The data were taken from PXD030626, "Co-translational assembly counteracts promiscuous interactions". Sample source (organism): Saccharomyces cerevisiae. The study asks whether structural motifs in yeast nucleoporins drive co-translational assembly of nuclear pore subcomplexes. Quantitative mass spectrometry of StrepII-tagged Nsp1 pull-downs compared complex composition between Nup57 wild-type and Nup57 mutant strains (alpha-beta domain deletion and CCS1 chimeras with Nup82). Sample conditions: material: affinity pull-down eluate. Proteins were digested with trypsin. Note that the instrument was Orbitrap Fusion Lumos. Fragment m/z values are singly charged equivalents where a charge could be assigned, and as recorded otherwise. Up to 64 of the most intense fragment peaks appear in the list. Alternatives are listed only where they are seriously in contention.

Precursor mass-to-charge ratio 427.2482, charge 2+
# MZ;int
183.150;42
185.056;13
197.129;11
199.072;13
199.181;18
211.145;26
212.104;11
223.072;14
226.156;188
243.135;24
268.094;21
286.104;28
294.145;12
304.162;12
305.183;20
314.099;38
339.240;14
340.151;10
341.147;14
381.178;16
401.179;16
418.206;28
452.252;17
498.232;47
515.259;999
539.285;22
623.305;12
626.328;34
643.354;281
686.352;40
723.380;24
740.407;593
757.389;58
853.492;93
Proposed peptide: LPKPNER
ID confidence: 99%
Other possibilities: none
Mass error: +0.1 ppm | Bond coverage: 5 of 6 | Species: Saccharomyces cerevisiae | Termini: one end was not made by the enzyme | Residues the ladder does not order: E6-R7
Explained peaks: y4 515.259, y6 740.407, y5 643.354, internal-PK 226.156, parent 853.492, y4-NH3 498.232, a2 183.150, y5-NH3 626.328, y3 418.206, b2 211.145, y6-NH3 723.380, y3-NH3 401.179, internal-PNE 341.147, b3 339.240, y2 304.162, internal-PN 212.104